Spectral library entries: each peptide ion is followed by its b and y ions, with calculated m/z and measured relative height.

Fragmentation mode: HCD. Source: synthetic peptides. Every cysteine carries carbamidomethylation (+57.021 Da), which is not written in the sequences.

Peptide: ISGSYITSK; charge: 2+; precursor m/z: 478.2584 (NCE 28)
147.113(15) "y(1)"
201.123(182) "b(2)"
234.145(34) "y(2)"
258.145(6) "b(3)"
335.193(140) "y(3)"
345.177(7) "b(4)"
349.690(3) "y(6)^2+"
378.200(6) "y(7)^2+"
421.716(7) "y(8)^2+"
448.277(53) "y(4)"
508.240(23) "b(5)"
611.340(52) "y(5)"
698.372(53) "y(6)"
755.393(552) "y(7)"
842.425(999) "y(8)"

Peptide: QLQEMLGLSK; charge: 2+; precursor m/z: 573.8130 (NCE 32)
147.113(626) "y(1)"
234.145(999) "y(2)"
242.150(483) "b(2)"
347.229(107) "y(3)"
404.250(690) "y(4)"
517.334(665) "y(5)"
648.375(584) "y(6)"
777.417(784) "y(7)"
905.476(826) "y(8)"
1018.560(136) "y(9)"

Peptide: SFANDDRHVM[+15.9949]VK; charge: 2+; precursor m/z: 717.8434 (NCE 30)
147.113(302) "y(1)"
235.108(259) "b(2)"
246.181(255) "y(2)"
393.217(318) "y(3)"
521.739(314) "b(9)^2+"
595.256(999) "b(10)^2+"
600.793(299) "y(10)^2+"
644.791(222) "b(11)^2+"
650.242(71) "b(6)"
785.445(93) "y(6)"
900.472(90) "y(7)"
943.402(144) "b(8)"
1042.470(414) "b(9)"
1200.579(95) "y(10)"

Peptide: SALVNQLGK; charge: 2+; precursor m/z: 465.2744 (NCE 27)
147.113(142) "y(1)"
159.076(487) "b(2)"
204.134(182) "y(2)"
272.160(424) "b(3)"
317.218(87) "y(3)"
371.229(52) "b(4)"
386.240(291) "y(7)^2+"
421.758(466) "y(8)^2+"
445.277(50) "y(4)"
559.320(882) "y(5)"
613.330(53) "b(6)"
658.388(999) "y(6)"
771.472(713) "y(7)"
842.509(68) "y(8)"